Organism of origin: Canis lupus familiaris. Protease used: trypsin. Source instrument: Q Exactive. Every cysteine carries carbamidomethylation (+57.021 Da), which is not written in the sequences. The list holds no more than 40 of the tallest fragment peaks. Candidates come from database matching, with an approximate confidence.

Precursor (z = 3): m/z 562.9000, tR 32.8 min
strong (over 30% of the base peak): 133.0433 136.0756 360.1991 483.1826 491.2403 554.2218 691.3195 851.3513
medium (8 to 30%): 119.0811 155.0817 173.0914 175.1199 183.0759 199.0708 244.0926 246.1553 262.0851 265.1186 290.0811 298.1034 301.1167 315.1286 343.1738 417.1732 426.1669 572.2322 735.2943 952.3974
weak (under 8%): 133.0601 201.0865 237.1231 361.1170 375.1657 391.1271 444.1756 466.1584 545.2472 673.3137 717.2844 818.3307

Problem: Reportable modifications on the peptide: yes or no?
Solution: No reportable modification.

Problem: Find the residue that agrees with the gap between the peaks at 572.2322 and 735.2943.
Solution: The separation is 163.0621, consistent with tyrosine (Y) at residue mass 163.0633.

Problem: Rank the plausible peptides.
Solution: EADQGAYTCEAMNAR
How sure: 0.99

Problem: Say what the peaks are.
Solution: immonium C(cam) 133.0433 | immonium Y 136.0756 | a2 173.0914 | y1 175.1199 | b2-H2O 183.0759 | b2 201.0865 | int YT-CO 237.1231 | int DQ 244.0926 | y2 246.1553 | int TC 262.0851 | int YT 265.1186 | int CE 290.0811 | b3-H2O 298.1034 | int DQG 301.1167 | int ADQ 315.1286 | y3-NH3 343.1738 | y3 360.1991 | int CEA 361.1170 | int TCE 391.1271 | y7-H2O++ 417.1732 | b4-H2O 426.1669 | b4 444.1756 | b5-H2O 483.1826 | y4 491.2403 | y5-NH3 545.2472 | b6-H2O 554.2218 | b6 572.2322 | y6-H2O 673.3137 | y6 691.3195 | b7-H2O 717.2844 | b7 735.2943 | b8-H2O 818.3307 | y7 851.3513 | y8 952.3974

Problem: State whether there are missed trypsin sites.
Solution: None were missed.